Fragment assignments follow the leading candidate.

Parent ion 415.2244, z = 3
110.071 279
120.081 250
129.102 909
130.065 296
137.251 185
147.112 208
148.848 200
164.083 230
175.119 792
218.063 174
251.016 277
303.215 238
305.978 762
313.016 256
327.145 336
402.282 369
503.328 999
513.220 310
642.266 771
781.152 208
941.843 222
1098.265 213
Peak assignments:
503.328,y4
175.119,y1
642.266,b4
402.282,y3
327.145,b2
513.220,b3
110.071,H immonium
303.215,y2
164.083,b1
Sequence: (+26.02)-HYWEVTVKR, probable
PTMs: an acetaldehyde adduct on the N-terminus; Monoisotopic mass: 1242.6509 Da; Precursor error: +0.3 ppm; Taxon: Homo sapiens; Residues the ladder does not order: none

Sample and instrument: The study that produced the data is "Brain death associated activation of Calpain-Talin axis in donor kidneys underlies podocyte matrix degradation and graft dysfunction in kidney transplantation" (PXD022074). Sample origin: Homo sapiens. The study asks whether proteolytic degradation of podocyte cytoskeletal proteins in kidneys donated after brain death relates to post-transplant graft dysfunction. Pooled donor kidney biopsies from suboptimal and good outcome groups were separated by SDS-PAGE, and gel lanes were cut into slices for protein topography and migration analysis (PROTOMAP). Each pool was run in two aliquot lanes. Peptides were generated by digestion with trypsin. Data were collected on Q Exactive HF.